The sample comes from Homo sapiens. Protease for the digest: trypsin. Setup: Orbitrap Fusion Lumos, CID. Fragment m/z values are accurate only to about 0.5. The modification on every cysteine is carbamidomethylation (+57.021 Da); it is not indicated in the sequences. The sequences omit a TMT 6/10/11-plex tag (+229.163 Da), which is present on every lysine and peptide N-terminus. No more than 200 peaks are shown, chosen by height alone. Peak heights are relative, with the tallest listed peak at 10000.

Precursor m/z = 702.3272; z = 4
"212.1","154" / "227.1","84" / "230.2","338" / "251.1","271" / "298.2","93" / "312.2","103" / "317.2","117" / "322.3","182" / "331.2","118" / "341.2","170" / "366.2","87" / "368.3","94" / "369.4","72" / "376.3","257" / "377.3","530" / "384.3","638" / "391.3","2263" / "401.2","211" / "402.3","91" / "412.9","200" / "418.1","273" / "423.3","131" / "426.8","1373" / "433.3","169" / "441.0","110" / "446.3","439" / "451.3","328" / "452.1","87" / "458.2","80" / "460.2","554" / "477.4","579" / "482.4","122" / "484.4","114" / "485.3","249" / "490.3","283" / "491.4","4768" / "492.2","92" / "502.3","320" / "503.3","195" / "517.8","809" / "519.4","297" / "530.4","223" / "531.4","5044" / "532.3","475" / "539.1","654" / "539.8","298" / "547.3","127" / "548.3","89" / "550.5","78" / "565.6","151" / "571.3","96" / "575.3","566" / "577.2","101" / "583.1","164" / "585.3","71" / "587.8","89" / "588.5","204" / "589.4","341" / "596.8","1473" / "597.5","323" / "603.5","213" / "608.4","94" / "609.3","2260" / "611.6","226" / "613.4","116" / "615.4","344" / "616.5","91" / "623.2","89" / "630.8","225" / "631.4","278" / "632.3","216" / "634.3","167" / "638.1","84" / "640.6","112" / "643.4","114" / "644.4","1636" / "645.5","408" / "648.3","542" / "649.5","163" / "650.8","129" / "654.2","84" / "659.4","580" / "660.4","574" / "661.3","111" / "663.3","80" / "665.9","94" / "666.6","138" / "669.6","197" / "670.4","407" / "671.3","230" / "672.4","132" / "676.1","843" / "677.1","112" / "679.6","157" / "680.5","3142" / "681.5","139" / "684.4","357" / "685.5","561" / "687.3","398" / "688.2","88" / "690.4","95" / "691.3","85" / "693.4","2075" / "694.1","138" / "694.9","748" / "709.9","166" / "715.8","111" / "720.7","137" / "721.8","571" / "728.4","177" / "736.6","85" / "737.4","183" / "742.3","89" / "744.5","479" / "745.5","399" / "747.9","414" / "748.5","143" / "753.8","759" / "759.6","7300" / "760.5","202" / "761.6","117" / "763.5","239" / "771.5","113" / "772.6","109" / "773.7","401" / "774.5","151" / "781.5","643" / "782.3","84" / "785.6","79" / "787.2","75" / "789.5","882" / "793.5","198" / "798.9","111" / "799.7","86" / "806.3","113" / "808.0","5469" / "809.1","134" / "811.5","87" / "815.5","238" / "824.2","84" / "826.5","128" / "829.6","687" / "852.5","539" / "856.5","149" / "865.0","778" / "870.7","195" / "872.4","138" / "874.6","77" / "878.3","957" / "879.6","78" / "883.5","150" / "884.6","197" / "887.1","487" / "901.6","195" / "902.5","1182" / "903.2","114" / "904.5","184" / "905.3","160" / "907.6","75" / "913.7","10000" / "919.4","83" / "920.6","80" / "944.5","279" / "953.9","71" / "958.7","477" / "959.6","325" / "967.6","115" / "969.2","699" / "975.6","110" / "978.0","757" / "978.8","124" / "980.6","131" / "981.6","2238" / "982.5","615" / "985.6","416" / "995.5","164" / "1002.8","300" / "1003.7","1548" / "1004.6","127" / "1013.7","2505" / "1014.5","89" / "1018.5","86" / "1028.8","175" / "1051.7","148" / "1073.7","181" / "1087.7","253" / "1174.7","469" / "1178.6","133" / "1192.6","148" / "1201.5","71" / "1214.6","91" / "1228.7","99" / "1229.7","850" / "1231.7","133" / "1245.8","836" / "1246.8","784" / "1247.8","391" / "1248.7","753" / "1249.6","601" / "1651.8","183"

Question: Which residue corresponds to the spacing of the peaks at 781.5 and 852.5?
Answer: The gap equals 71.0 and corresponds to alanine (A), which has a residue mass of 71.0.

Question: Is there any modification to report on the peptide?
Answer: No, none to report.

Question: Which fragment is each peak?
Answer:
y3 +TDR 391.3
y5 +GA 519.4
y6 +E 648.3
y9^2 +DRD 517.8
y11^2 +PE 630.8
y12^2 +G 659.4
y13^2 +A 694.9
y14^2 +E 759.6
y15^2 +P 808.0
y16^2 +N 865.0
y17^2 +P 913.7
y17^3 609.3
y18^2 +E 978.0
b2 +WD 531.4
b3 +L 644.4
b4 +H 781.5
b5 +A 852.5
b5^2 426.8
b6 +E 981.6
b6^2 491.4
b8^2 +PN 596.8
b14^2 887.1
b15^2 +D 944.5
y5-NH3 502.3
y8-NH3 902.5
b8-H2O 1174.7
b22^3 or b14-H2O^2 878.3
y19^2 or b16-H2O^2 1013.7
b2 iso1 532.3
b4 iso1 782.3
b6 iso1 982.5

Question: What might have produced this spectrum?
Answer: WDLHAEPNPEAGPEDRDEGATDR
Confidence: 99%